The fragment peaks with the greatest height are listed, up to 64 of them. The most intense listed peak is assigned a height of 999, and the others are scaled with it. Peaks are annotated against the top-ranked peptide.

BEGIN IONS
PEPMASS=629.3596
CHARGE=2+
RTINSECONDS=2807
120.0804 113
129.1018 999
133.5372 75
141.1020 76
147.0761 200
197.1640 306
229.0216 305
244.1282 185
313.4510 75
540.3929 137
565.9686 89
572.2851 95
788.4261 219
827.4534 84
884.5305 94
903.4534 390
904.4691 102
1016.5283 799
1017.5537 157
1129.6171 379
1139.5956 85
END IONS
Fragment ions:
147.0761: y1 +Q
788.4261: y7
903.4534: y8 +D
1016.5283: y9 +I
1129.6171: y10 +I
Best match: KIIDSVRGELQ
Chance of being right: 99%
Mods: none; Formula: C54H96N16O18; Calculated mass: 1256.7089 Da; Precursor mass error: -3.3 ppm; Intensity explained: 40%; Bond coverage: 5 of 10; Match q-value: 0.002; From protein: Cytoplasmic dynein 1 heavy chain 1 (DYNC1H1, Q14204); Species: Homo sapiens; Residues whose order the peaks leave open: S5-L10

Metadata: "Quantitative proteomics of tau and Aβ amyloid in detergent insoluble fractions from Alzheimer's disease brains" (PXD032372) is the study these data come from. Organism(s): Homo sapiens. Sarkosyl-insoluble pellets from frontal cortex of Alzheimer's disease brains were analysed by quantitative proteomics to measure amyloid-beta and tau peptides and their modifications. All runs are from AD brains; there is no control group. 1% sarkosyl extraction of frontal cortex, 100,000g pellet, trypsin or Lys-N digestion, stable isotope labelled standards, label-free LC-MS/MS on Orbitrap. Recorded for this sample: material: frontal cortex; clinical group: Alzheimer's disease. The digest was prepared with Lys-N. Instrument: Orbitrap Eclipse; fragmentation: HCD.